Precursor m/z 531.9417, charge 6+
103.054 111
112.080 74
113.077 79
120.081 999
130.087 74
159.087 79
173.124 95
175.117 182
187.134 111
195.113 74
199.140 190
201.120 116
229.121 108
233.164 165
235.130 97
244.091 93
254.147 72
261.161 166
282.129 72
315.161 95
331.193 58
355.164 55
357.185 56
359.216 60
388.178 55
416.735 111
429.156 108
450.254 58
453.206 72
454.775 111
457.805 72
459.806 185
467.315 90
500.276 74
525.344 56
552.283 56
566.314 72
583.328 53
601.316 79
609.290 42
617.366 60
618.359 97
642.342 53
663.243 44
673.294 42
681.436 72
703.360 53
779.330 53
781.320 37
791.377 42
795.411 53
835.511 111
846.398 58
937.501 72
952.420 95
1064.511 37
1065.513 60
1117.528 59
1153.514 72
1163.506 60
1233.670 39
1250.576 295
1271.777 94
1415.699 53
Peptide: FLLDQPTTTAGRHPESDIFLDDVTVSRR
How sure: 60%
Close rivals: none
Assignments:
| m/z | ion |
|---|---|
| 120.08 | immonium F |
| 175.12 | y1 |
| 233.16 | a2 |
| 261.16 | b2 |
| 359.22 | y6(2+) |
| 416.74 | y7(2+) |
| 429.16 | internal PESD |
| 618.36 | y5 |
| 642.34 | b12-18(2+) |

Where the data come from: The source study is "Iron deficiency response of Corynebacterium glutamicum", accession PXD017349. The sample was taken from Corynebacterium glutamicum ATCC 13032. Sample conditions: strain: ATCC 13032; genotype: wild type; material: cells; medium: glucose minimal medium; time: late exponential phase; treatment: regular iron; dose: 36 µM iron. Proteins were cut into peptides with trypsin. The spectra were recorded on TripleTOF 6600.